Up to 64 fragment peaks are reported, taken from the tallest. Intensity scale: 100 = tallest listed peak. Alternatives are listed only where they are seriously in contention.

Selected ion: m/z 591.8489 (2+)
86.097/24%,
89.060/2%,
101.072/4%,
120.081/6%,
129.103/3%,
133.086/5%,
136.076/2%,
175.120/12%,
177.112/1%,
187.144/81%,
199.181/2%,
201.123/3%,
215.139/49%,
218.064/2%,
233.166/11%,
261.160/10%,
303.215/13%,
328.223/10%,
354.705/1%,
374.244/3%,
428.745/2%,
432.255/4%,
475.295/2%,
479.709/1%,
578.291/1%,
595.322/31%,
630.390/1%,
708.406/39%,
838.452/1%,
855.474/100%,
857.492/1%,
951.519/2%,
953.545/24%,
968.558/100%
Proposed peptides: {"TIIFIYEKR": 0.99}
Chemical formula: C57H91N13O14
Theoretical neutral mass: 1181.6808 Da
Error: +2.0 ppm
Intensity explained: 90%
From protein: Basigin (BSG, P35613)
Protein positions: 340-348
Measured neutral mass: 1181.683 Da
Order not shown by the fragments: T1-I2
Identified fragments:
| m/z | ion |
|---|---|
| 86.10 | immonium L/I |
| 120.08 | immonium F |
| 136.08 | immonium Y |
| 175.12 | y1 |
| 187.14 | a2 |
| 215.14 | b2 |
| 233.17 | internal-IF-CO |
| 261.16 | internal-IF |
| 303.22 | y2 |
| 328.22 | b3 |
| 354.71 | y5²⁺ |
| 374.24 | internal-IIF |
| 432.26 | y3 |
| 475.30 | b4 |
| 578.29 | y4-NH3 |
| 595.32 | y4 |
| 708.41 | y5 |
| 838.45 | y6-NH3 |
| 855.47 | y6 |
| 968.56 | y7 |

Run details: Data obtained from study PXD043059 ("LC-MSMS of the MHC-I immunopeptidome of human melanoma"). Source species: Homo sapiens. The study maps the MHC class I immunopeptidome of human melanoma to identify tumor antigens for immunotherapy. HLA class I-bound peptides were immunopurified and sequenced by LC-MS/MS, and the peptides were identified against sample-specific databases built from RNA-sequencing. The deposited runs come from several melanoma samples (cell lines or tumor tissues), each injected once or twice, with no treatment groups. Experimental condition: extract: MHC class I immunoprecipitated peptides. Protease treatment was omitted before the peptides were measured. Spectra were acquired on orbitrap.